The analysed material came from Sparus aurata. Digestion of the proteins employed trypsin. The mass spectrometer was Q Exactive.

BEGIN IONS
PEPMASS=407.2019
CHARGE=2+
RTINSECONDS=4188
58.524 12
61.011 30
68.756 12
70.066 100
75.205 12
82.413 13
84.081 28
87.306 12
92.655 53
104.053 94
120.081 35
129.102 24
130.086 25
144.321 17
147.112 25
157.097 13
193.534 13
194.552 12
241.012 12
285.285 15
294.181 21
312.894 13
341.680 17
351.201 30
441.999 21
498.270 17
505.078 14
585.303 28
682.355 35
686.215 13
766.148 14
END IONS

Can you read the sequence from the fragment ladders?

Precursor at m/z 407.2019 and 2+, hence neutral mass 812.389 Da.

y series read C-terminus first; origin at water plus a proton (19.018):
y1 147.112: +128.094 = K
y2 294.181: +147.069 = F
y3 351.201: +57.020 = G
y4 498.270: +147.069 = F
y5 585.303: +87.033 = S
y6 682.355: +97.052 = P
Going from the last y ion to the whole peptide (MH+): 131.04 = M

The peptide comes out as MPSFGFK, calculated mass 812.389 Da.

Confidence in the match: 99%
Peak labels: 70.066 = imm(P), 84.081 = imm(K-NH3), 104.053 = imm(M), 120.081 = imm(F), 129.102 = y1-H2O, 130.086 = y1-NH3, 147.112 = y1, 294.181 = y2, 341.680 = y6^2, 351.201 = y3, 498.270 = y4, 585.303 = y5, 682.355 = y6